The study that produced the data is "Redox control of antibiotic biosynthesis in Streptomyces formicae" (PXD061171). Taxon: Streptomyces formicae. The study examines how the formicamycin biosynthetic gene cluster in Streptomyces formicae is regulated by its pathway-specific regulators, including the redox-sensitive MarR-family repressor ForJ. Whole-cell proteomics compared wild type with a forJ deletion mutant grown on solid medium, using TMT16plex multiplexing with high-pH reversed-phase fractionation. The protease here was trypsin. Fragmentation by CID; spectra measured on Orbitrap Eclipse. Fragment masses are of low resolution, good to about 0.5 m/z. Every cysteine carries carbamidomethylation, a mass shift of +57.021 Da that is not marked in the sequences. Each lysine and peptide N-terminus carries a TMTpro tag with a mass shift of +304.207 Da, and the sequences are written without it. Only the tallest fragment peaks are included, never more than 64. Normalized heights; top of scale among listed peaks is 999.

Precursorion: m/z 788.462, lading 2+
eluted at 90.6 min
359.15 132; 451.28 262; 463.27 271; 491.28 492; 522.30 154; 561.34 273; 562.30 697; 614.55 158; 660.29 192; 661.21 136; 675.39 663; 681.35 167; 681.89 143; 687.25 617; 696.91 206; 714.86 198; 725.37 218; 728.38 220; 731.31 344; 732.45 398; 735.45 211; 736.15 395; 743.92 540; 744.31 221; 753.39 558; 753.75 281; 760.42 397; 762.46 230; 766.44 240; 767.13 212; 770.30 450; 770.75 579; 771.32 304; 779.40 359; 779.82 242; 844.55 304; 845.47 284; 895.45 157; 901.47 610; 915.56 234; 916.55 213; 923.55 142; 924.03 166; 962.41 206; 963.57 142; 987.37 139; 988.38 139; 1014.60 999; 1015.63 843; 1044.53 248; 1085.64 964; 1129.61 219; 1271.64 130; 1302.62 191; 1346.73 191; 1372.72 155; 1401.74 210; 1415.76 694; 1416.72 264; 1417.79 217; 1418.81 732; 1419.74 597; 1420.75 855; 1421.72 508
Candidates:
#1 WAIGTELNLVR | 0.99
Modified residues: only the fixed ones
Monoisotopic mass: 1574.9105 Da
Matched intensity: 32%
Cleavages seen: 7 of 10
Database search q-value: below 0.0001
Taxon: Streptomyces formicae
Neutral mass: 1574.909 Da
Order not shown by the fragments: T5-E6, L7-L9
Peak identities: y(5)+ 614.55, y(7)+ 844.55, y(8)+ 901.47, y(8)++ 451.28, y(9)+ 1014.60, y(10)+ 1085.64, b(1)+ 491.28, b(2)+ 562.30, b(3)+ 675.39, b(4)+ 732.45, b(6)+ 962.41, b(9)+ 1302.62, b(10)+ 1401.74, a(1)+ 463.27, p-H2O++ 779.40, b(6)+ 13C 963.57